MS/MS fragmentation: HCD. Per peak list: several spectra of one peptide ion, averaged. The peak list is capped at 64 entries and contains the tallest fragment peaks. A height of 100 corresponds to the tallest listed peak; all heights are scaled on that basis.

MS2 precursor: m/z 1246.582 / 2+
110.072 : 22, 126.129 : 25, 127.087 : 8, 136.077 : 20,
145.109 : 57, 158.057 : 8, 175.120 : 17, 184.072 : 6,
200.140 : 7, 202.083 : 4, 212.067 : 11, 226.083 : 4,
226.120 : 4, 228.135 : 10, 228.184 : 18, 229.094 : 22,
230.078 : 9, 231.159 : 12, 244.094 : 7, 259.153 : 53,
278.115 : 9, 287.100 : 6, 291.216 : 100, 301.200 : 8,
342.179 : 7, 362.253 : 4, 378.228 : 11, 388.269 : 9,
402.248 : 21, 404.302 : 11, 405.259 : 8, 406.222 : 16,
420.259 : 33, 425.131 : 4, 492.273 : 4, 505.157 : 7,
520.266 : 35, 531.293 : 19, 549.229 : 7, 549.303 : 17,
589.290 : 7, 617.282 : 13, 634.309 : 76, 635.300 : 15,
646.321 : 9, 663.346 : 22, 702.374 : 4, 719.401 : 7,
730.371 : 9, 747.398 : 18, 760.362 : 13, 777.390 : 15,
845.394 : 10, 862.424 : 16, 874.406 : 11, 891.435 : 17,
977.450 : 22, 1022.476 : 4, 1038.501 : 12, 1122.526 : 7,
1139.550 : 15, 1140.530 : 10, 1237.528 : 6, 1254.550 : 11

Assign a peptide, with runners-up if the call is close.
* [iTRAQ4plex]-NFNNIDDYNVTFNNNEEK[iTRAQ4plex] [confident, 99%]

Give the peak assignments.
136.08,Imm-Y
145.11,cleaved tag
200.14,NI-CO internal
226.08,NE-H2O internal
228.14,NI internal
229.09,NN internal
231.16,a1
244.09,NE internal
259.15,b1
278.12,YN internal
291.22,y1
342.18,NNI internal
378.23,a2
402.25,y2-H2O
406.22,b2
420.26,y2
492.27,a3
520.27,b3
531.29,y3-H2O
549.30,y3
617.28,b4-NH3
634.31,b4
646.32,y4-NH3
663.35,y4
719.40,a5
730.37,b5-NH3
747.40,b5
760.36,y5-NH3
777.39,y5
845.39,b6-NH3
862.42,b6
874.41,y6-NH3
891.44,y6
977.45,b7
1038.50,y7
1139.55,y8
1254.55,b9

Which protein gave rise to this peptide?
Chorismate synthase (CS, C6KT66), residues 411 to 428.

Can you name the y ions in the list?
y1, y2, y3, y4, y5, y6, y7 and y8.